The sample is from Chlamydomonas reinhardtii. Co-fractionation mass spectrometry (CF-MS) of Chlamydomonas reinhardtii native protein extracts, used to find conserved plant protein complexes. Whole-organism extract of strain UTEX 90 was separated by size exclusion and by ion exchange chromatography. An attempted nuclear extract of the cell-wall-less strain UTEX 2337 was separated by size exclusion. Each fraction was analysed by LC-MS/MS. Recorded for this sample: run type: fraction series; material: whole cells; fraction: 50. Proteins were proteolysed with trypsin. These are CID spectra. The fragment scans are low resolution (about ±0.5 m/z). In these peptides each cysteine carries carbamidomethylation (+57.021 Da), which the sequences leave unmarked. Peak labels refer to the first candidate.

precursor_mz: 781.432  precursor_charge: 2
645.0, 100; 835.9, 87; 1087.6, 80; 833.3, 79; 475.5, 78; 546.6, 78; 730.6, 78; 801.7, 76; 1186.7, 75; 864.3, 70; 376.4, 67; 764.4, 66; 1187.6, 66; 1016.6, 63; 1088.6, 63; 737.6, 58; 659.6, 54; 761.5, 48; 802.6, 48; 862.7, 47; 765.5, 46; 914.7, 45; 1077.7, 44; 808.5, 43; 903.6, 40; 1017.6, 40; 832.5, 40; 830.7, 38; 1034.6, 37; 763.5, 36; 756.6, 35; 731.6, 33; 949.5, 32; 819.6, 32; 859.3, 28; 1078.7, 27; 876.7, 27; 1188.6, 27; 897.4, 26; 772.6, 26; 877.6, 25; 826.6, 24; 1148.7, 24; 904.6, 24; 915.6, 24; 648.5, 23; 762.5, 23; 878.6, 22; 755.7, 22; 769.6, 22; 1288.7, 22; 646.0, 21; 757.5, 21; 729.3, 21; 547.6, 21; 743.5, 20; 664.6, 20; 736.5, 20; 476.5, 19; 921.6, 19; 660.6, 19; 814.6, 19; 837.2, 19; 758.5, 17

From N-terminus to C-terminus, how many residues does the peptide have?
16 amino acid residues.

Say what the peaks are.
{"y(3)+ +TQK": 376.4, "y(4)+ +V": 475.5, "y(5)+ +A": 546.6, "y(6)+ +L": 659.6, "y(7)+ +A": 730.6, "y(8)+ +A": 801.7, "y(9)+ +L": 914.7, "y(10)+ +Y": 1077.7, "y(11)+ +A": 1148.7, "b(7)+": 648.5, "b(8)+ +L": 761.5, "b(9)+ +A": 832.5, "b(10)+ +A": 903.6, "b(11)+ +L": 1016.6, "b(12)+ +A": 1087.6, "b(13)+ +V": 1186.7, "b(8)-H2O+": 743.5, "b(9)-H2O+": 814.6, "p-H2O++": 772.6, "y(4)+ isotope": 476.5, "y(5)+ isotope": 547.6, "y(6)+ isotope": 660.6, "y(7)+ isotope": 731.6, "b(8)+ isotope": 762.5, "y(8)+ isotope": 802.6, "b(10)+ isotope": 904.6, "y(9)+ isotope": 915.6, "b(11)+ isotope": 1017.6, "y(10)+ isotope": 1078.7, "b(12)+ isotope": 1088.6, "b(13)+ isotope": 1187.6}

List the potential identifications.
GAVGEAYLAALAVTQK
Confidence: confident, 99%

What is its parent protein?
Uncharacterized protein (CHLRE_03g167250v5, A0A2K3DWU0), residues 81 to 96.

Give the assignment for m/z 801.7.
mz=801.7; ion=y(8)+; description=the last 8 residues (AALAVTQK), charge 1+